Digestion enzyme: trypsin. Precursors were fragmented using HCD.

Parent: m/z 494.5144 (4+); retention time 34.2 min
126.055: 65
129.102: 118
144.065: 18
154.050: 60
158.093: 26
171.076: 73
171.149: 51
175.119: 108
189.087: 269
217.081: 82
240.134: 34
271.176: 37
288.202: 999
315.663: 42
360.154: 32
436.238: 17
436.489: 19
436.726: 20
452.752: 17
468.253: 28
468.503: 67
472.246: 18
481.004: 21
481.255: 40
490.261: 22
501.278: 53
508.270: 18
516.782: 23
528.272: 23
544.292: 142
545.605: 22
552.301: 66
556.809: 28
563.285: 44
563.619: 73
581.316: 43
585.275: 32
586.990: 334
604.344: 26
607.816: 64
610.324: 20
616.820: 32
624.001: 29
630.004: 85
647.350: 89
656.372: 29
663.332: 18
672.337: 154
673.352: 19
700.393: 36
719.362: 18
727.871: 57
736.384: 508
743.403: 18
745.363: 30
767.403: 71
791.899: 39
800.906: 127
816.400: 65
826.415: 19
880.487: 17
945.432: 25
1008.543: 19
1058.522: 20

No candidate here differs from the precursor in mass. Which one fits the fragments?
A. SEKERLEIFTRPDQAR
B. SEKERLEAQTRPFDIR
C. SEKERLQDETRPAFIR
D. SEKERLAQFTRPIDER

Select B (SEKERLEAQTRPFDIR).

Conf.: 99%
Annotated peaks: y2 (288.202), y14(3+) (586.990), a2 (189.087), y13(3+) (544.292), y1 (175.119), y5 (647.350), y15(3+) (630.004), b2 (217.081), b14(3+) M+1 (563.619), y9(2+) (552.301), y10-H2O(2+) (607.816), y12(3+) (501.278), b14(3+) (563.285), b5(2+) (315.663), y2-NH3 (271.176), internal PFD (360.154), y10(2+) (616.820), y1-NH3 (158.093), internal ERLE (528.272), y8(2+) (516.782), prec-NH3(4+) (490.261), b7(2+) (436.726), y8-NH3(2+) (508.270), b6 (743.403), b8(2+) (472.246), y7(2+) (452.752)